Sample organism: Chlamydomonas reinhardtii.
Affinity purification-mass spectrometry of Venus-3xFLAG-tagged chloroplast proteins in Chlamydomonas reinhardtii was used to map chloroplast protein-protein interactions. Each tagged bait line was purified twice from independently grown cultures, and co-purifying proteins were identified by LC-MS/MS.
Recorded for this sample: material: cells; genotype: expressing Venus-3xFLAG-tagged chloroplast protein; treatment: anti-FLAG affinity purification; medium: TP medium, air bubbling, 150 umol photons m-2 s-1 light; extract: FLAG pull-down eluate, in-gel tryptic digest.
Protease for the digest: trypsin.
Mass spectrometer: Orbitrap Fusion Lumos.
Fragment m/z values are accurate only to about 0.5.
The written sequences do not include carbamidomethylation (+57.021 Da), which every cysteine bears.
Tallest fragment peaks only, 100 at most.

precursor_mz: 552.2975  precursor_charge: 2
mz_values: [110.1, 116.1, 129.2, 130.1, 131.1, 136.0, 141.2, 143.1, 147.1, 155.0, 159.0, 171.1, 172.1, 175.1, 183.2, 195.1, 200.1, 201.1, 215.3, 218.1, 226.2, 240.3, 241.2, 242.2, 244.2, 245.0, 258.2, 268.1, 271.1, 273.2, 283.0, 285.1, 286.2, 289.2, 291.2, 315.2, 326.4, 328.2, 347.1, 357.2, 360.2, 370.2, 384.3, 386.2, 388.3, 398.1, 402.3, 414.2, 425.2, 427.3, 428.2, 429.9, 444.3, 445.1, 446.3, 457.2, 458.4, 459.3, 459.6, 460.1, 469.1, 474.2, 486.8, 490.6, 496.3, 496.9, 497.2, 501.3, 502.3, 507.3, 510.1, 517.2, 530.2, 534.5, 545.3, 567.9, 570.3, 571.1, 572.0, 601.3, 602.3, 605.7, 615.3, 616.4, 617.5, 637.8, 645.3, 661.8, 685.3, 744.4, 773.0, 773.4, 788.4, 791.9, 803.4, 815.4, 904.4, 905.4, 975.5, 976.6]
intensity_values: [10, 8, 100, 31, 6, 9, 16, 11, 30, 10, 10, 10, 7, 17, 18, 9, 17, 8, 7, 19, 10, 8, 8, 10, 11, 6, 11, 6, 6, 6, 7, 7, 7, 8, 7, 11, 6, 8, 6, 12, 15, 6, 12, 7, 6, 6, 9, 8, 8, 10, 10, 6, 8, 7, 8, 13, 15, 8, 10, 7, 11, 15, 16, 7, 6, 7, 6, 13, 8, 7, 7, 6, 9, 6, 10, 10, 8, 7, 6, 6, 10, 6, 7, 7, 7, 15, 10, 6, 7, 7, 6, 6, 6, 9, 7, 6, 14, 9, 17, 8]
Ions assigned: 129.2 y1-H2O; 147.1 y1; 183.2 b2-NH3; 200.1 b2; 218.1 y2; 271.1 y3-H2O; 289.2 y3; 360.2 y4; 370.2 b4-H2O; 388.3 b4; 459.3 y5; 530.2 y6; 601.3 y7; 645.3 b7; 744.4 b8; 773.4 y9; 815.4 b9; 904.4 y10; 905.4 y10 M+1; 975.5 y11; 976.6 y11 M+1
Rank 1: KAMGDAAVAAAK, probability 0.99
Precursor error: -0.0 ppm
Explained intensity: 31%
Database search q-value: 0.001
Source protein: Biotin carboxylase (CHLRE_08g359350v5, A0A2K3DGE7)
Location: 295-306